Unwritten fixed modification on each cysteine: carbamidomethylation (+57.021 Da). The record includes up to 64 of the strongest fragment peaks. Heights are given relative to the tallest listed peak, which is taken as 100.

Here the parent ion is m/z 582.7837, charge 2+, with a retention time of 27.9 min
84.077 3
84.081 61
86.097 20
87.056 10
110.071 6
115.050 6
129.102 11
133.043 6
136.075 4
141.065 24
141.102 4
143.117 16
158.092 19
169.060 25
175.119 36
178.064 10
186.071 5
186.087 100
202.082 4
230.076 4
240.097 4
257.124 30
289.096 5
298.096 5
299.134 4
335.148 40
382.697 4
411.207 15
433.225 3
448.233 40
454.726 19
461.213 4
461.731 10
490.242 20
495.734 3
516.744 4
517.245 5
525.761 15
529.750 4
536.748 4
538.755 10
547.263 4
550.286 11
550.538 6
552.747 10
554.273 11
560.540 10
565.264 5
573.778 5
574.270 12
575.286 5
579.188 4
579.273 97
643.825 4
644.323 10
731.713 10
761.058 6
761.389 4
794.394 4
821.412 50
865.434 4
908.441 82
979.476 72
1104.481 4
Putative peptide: ANASK[+114.0429]MLCR - 99%
Formula: C45H81N17O15S2 | Intensity explained: 68% | Bonds covered: 8 of 8 | Organism: Mus musculus | Observed mass: 1163.553 Da | Order not fixed by the main ion series: none
Identified fragments:
86.097  imm(L/I)
87.056  imm(N)
133.043  imm(C(cam))
158.092  a2
169.060  b2-NH3
175.119  y1
186.087  b2
240.097  b3-NH3
257.124  b3
335.148  y2
411.207  y5²⁺
448.233  y3
454.726  y6²⁺
461.213  int. SK[+114.0429]M
490.242  y7²⁺
538.755  y8-NH3²⁺
547.263  y8²⁺
573.778  precursor-H2O²⁺
574.270  precursor-NH3²⁺
579.273  y4
821.412  y5
908.441  y6
979.476  y7

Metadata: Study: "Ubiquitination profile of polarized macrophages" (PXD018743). Biological source: Mus musculus. The sample: material: macrophages; treatment: lipopolysaccharide; extract: K-ε-GG ubiquitin remnant peptide enrichment. The proteins underwent trypsin digestion. MS/MS on Q Exactive, fragmentation by HCD.